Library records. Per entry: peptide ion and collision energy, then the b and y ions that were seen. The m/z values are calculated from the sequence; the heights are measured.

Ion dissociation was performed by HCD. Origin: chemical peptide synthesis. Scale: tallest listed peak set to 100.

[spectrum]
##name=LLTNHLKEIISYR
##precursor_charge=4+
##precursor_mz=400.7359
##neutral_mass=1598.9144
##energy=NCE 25
175.119 <6> = y1+; 227.175 <11> = b2+
269.653 <3> = y4++; 338.182 <10> = y2+
386.893 <3> = y9+++; 410.756 <2> = b7++
424.907 <2> = y10+++; 425.214 <100> = y3+
454.764 <2> = y7++; 458.589 <39> = y11+++
475.277 <18> = b8++; 496.284 <46> = y12+++
511.306 <3> = y8++; 531.819 <12> = b9++
538.298 <30> = y4+; 579.325 <3> = b5+
579.835 <8> = y9++; 636.857 <10> = y10++
651.382 <10> = y5+; 687.380 <12> = y11++
780.425 <7> = y6+; 908.520 <2> = y7+
949.547 <6> = b8+

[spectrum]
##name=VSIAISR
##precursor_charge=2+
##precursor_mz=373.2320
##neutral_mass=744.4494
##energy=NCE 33
175.119 <33> = y1+; 187.108 <18> = b2+
262.151 <11> = y2+; 375.235 <28> = y3+
446.272 <100> = y4+; 559.356 <58> = y5+
646.388 <89> = y6+

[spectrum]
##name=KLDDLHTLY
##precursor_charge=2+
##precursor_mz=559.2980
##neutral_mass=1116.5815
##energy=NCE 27
182.081 <12> = y1+; 242.186 <6> = b2+
295.165 <26> = y2+; 357.213 <5> = b3+
361.695 <32> = b6++; 381.195 <1> = y6++
396.213 <4> = y3+; 412.219 <100> = b7++
468.761 <45> = b8++; 472.240 <17> = b4+
533.272 <10> = y4+; 585.324 <9> = b5+
646.356 <8> = y5+; 722.383 <30> = b6+
761.383 <4> = y6+; 823.431 <28> = b7+
876.410 <20> = y7+; 936.515 <8> = b8+
989.494 <20> = y8+

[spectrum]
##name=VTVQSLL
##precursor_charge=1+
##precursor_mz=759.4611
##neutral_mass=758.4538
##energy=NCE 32
132.102 <6> = y1+; 201.123 <100> = b2+
245.186 <15> = y2+; 300.192 <14> = b3+
332.218 <7> = y3+; 428.250 <33> = b4+
460.277 <23> = y4+; 515.282 <32> = b5+
559.345 <5> = y5+; 628.366 <10> = b6+

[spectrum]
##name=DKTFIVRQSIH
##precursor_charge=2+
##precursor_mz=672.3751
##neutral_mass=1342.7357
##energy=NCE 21
156.077 <100> = y1+; 244.129 <12> = b2+
269.161 <8> = y2+; 345.177 <6> = b3+
356.193 <3> = y3+; 484.251 <4> = y4+
492.245 <6> = b4+; 550.814 <27> = y9++
594.840 <20> = b10++; 605.329 <10> = b5+
614.862 <45> = y10++; 640.353 <19> = y5+
704.398 <7> = b6+; 739.421 <14> = y6+
852.505 <11> = y7+; 860.499 <4> = b7+
999.573 <12> = y8+; 1075.589 <4> = b9+
1100.621 <13> = y9+; 1188.674 <62> = b10+

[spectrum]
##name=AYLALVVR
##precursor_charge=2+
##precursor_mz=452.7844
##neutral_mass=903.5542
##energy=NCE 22
175.119 <4> = y1+; 235.108 <100> = b2+
243.674 <1> = y4++; 274.187 <8> = y2+
335.734 <21> = y6++; 348.192 <37> = b3+
373.256 <24> = y3+; 417.266 <6> = y7++
419.229 <13> = b4+; 486.340 <48> = y4+
532.313 <4> = b5+; 557.377 <92> = y5+
631.381 <2> = b6+; 670.461 <97> = y6+
833.524 <2> = y7+

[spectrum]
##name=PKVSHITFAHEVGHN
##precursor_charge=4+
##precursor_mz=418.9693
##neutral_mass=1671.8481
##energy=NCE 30
133.061 <100> = y1+; 226.155 <24> = b2+
270.120 <40> = y2+; 275.161 <52> = b5++
327.141 <51> = y3+; 331.703 <20> = b6++
346.659 <46> = y6++; 373.542 <26> = b10+++
382.178 <18> = y7++; 382.227 <16> = b7++
416.556 <13> = b11+++; 421.207 <29> = y11+++
426.210 <54> = y4+; 450.218 <25> = y12+++
455.712 <23> = y8++; 455.761 <20> = b8++
468.586 <6> = b13+++; 483.241 <29> = y13+++
491.279 <53> = b9++; 506.236 <93> = y9++
525.939 <29> = y14+++; 549.314 <45> = b5+
555.252 <48> = y5+; 559.809 <15> = b10++
562.778 <20> = y10++; 624.330 <73> = b11++
631.307 <14> = y11++; 674.823 <21> = y12++
692.311 <25> = y6+; 724.357 <8> = y13++
763.348 <23> = y7+; 910.417 <9> = y8+
981.552 <10> = b9+; 1011.464 <16> = y9+

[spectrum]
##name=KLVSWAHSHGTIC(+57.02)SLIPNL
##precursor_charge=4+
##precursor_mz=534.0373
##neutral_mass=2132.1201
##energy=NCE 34
132.102 <62> = y1+; 242.186 <6> = b2+
246.145 <28> = y2+; 341.255 <7> = b3+
343.198 <100> = y3+; 402.212 <5> = b11+++
411.735 <2> = b7++; 439.907 <6> = b12+++
456.282 <2> = y4+; 493.250 <12> = b13+++
507.261 <2> = y14+++; 522.261 <6> = b14+++
523.780 <2> = b9++; 552.291 <6> = b10++
602.815 <27> = b11++; 614.366 <2> = b5+
659.357 <30> = b12++; 685.403 <5> = b6+
739.372 <20> = b13++; 760.388 <5> = y14++
782.888 <51> = b14++; 816.428 <10> = y7+
822.462 <5> = b7+; 839.430 <35> = b15++
895.972 <6> = b16++; 1046.553 <2> = b9+